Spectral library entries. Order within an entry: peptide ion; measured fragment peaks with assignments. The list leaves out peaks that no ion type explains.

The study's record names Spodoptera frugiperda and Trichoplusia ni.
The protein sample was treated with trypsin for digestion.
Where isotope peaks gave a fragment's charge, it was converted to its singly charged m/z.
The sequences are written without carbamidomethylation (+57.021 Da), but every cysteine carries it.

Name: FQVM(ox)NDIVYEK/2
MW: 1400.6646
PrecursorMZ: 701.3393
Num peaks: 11
120.081 100 imm. F
129.102 61 y(1)-H2O
147.113 58 y(1)
259.107 24 b(2)-NH3
276.135 94 b(2)
439.219 37 y(3)
538.291 34 y(4)
880.433 29 y(7)
1027.474 60 y(8)
1062.554 56 y(9)-CH4SO
1126.550 58 y(9)
Chance of being right: 99%